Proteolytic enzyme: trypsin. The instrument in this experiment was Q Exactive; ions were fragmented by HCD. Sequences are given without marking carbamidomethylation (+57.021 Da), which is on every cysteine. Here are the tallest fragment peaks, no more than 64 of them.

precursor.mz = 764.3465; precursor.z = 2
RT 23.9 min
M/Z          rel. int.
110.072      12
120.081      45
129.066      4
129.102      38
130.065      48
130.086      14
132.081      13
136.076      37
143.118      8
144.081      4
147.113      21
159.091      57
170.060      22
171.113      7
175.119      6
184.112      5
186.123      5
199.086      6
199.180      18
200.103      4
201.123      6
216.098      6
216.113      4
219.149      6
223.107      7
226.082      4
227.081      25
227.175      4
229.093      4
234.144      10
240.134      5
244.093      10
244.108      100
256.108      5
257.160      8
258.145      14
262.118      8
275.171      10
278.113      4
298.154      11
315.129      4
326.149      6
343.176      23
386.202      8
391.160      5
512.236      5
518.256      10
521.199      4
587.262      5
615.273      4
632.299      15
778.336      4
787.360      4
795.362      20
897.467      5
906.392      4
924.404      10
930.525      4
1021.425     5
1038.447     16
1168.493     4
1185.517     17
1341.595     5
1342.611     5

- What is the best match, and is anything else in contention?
  WGVFNEYNNEQK, 99%

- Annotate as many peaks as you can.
  b2+ 244.108 | imm. W 159.091 | imm. F 120.081 | y1-H2O+ 129.102 | imm. Y 136.076 | b3+ 343.176 | y1+ 147.113 | y6+ 795.362 | y9+ 1185.517 | y8+ 1038.447 | y5+ 632.299 | y1-NH3+ 130.086 | y2-NH3+ 258.145 | y2+ 275.171 | internal-NE 244.093 | y4+ 518.256 | y7+ 924.404 | y3-H2O+ 386.202 | y2-H2O+ 257.160 | internal-FN 262.118 | internal-NE-CO 216.098 | b5-NH3+ 587.262 | internal-FNE 391.160 | y8-NH3+ 1021.425 | y11+ 1341.595 | y5-NH3+ 615.273 | y9-NH3+ 1168.493 | internal-NEYN 521.199 | y6-NH3+ 778.336 | internal-NN 229.093 | a2+ 216.113 | internal-NE-H2O 226.082 | y7-H2O+ 906.392 | internal-YN 278.113

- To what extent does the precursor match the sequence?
  The error is -0.4 ppm, given a calculated m/z of 764.3468.

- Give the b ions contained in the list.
  b2 and b3.

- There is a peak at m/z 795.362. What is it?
  m/z 795.362 is labelled y6+, which refers to the last 6 residues (YNNEQK), charge 1+.